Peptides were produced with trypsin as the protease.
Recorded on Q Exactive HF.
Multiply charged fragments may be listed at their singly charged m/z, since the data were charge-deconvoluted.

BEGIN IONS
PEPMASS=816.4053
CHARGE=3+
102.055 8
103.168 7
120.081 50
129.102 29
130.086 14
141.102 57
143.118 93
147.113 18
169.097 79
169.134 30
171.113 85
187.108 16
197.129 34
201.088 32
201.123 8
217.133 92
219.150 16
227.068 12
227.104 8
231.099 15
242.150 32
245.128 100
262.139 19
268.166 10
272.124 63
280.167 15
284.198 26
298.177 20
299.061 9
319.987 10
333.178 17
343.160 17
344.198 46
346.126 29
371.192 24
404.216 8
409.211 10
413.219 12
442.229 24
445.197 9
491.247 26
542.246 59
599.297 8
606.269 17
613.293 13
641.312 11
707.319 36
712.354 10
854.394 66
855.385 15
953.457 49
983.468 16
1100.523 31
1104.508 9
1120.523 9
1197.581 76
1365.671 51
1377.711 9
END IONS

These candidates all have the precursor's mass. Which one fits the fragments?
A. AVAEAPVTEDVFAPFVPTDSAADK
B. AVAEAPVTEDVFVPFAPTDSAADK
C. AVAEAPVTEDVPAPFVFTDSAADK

C.

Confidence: firm
Interpreted peaks:
immonium E: 102.055
immonium F: 120.081
y1-H2O: 129.102
y1-NH3: 130.086
internal AP-CO: 141.102
a2: 143.118
y1: 147.113
internal AP: 169.097
internal PV-CO: 169.134
b2: 171.113
internal PV: 197.129
internal AE: 201.088
internal VT: 201.123
internal PF-CO: 217.133
internal TE: 231.099
b3: 242.150
internal PF: 245.128
y2: 262.139
internal APV: 268.166
internal AEA: 272.124
internal PVT-H2O: 280.167
internal PVT: 298.177
y3: 333.178
internal PFV: 344.198
internal TED: 346.126
b4: 371.192
y4: 404.216
internal PAPF: 413.219
b5: 442.229
y5: 491.247
y10-NH3++: 542.246
y11++: 599.297
y6: 606.269
internal PVTEDV: 641.312
y7: 707.319
y8: 854.394
y9: 953.457
b10: 983.468
y10: 1100.523
y11: 1197.581
y13: 1365.671